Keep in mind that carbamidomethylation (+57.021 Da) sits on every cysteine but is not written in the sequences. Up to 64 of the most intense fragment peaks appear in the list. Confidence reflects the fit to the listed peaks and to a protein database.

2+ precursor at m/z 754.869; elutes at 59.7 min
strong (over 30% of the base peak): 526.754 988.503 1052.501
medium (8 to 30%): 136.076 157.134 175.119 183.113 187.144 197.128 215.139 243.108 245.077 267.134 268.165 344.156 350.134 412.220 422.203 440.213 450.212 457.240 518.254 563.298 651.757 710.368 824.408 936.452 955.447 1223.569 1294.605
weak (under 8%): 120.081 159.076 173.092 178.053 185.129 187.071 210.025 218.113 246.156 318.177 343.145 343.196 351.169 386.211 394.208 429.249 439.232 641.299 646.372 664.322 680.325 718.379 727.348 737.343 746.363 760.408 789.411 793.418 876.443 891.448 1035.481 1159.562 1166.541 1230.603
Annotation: 120.081: immonium F | 173.092: int(TA) | 175.119: y1 | 187.144: a2 | 197.128: b2-H2O | 215.139: b2 | 243.108: int(AGN) | 246.156: y2 | 268.165: b3-H2O | 343.145: int(NPM) | 343.196: b4 | 344.156: int(TAGN) | 429.249: a5 | 439.232: b5-H2O | 440.213: b5-NH3 | 450.212: y4 | 457.240: b5 | 526.754: y9^2 | 563.298: y5 | 710.368: y6 | 746.363: precursor-NH3^2 | 760.408: y7-CH4SO | 824.408: y7 | 891.448: y8-CH4SO | 955.447: y8 | 988.503: y9-CH4SO | 1035.481: y9-NH3 | 1052.501: y9 | 1159.562: y11-CH4SO | 1166.541: y10 | 1223.569: y11 | 1230.603: y12-CH4SO | 1294.605: y12
Call: LTAGNPMNFLGM[Oxidation]AR
Match confidence: 0.99
Alternative assignments: none in contention
Elemental formula: C64H105N19O19S2
Intensity explained: 66%
Cleavages seen: 11 of 13
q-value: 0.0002
Source protein: Phycobilisome rod-core linker polypeptide CpcG (cpcG, P73093)
Position in protein: 210-223
Species: Synechocystis sp.
Precursor neutral mass: 1507.723 Da

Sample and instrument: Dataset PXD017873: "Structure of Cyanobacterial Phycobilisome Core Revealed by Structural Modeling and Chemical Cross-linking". This one is from Synechocystis sp. PCC 6803 substr. GT-S. Experimental condition: treatment: BS3 chemical cross-linking. Proteolysis was carried out with trypsin. The mass spectrometer was Q Exactive HF.